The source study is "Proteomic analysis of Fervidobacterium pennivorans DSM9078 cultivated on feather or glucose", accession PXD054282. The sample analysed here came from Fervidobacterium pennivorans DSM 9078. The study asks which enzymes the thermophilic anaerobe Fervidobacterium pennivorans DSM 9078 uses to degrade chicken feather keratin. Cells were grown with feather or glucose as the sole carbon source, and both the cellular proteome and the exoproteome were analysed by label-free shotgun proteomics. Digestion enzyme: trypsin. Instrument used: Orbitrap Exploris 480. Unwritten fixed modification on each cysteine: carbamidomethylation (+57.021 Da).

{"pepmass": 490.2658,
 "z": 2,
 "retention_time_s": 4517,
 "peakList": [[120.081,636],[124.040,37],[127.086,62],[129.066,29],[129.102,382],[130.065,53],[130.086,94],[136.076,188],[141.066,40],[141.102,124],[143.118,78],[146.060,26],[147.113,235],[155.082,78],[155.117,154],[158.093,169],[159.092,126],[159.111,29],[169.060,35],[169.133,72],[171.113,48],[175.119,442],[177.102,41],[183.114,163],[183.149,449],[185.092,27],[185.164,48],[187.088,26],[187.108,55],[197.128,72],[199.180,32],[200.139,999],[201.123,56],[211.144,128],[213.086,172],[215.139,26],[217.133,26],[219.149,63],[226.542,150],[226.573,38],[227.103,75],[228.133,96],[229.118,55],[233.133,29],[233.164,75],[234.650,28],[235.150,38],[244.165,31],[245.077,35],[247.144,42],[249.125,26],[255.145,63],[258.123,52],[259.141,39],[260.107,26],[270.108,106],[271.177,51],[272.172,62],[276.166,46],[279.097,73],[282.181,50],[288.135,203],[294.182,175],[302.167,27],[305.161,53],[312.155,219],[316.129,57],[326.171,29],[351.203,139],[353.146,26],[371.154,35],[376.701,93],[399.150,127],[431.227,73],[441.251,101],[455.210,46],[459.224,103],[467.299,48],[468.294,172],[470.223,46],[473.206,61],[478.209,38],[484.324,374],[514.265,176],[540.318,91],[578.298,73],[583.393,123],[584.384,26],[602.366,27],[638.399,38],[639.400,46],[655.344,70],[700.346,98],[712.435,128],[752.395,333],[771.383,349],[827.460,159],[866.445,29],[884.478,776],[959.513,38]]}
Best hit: NIPDVFFK
Confidence: probable, 90%
Competing matches: none
Elemental formula: C48H70N10O12; Mass error: -0.4 ppm; Bonds covered: 6 of 7; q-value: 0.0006; Organism: Fervidobacterium pennivorans; Peptide ends: one end was not made by the enzyme; Stretches of unproven order: N1-I2
Matched peaks:
  120.081 imm F
  129.102 y1-H2O
  130.086 y1-NH3
  147.113 y1
  200.139 a2
  228.133 b2
  294.182 y2
  312.155 PDV internal
  326.171 IPD internal
  376.701 y6 2+
  441.251 y3
  459.224 PDVF internal
  540.318 y4
  655.344 y5
  752.395 y6